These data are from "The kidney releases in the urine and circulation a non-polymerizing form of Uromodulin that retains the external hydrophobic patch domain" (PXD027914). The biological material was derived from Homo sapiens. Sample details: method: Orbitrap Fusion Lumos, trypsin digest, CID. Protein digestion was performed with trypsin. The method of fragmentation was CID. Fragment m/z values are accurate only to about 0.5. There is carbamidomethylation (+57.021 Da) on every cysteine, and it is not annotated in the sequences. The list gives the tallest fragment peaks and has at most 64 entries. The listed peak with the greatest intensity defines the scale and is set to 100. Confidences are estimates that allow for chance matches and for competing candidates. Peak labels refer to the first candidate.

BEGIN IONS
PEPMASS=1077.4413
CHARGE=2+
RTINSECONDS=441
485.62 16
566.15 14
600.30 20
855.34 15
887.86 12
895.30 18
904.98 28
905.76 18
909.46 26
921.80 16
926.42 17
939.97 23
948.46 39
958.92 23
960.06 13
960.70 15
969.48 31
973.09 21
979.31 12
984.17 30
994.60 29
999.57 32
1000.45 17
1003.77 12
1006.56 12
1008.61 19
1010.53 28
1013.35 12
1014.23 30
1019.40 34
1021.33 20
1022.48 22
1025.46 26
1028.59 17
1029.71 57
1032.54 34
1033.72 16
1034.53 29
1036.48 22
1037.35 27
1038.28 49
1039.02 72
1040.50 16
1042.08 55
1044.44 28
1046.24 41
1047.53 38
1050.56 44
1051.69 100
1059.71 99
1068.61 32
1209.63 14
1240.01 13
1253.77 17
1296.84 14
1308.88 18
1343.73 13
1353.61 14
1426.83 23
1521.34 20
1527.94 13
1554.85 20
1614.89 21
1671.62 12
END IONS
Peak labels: y6 at 600.30, y19(2+) at 904.98, y9 at 948.46, y20(2+) at 969.48, b11-18 at 1014.23, b11 at 1032.54, b11 13C at 1033.72, precursor-18(2+) at 1068.61, y12 at 1209.63, y14 at 1353.61, y17 at 1614.89, y18 at 1671.62
Match: SEQ(deam)HGSSSGSSSSYGQHGSGSR
Confidence in the match: very high
Modified residues: deamidation on Q3
Elemental formula: C82H124N30O39
Precursor mass error: +1.8 ppm
Intensity explained: 17%
Organism: Homo sapiens
Measured neutral mass: 2152.868 Da
Residues whose order the peaks leave open: S1-E2, G9-S10, Y14-Q16, H17-R22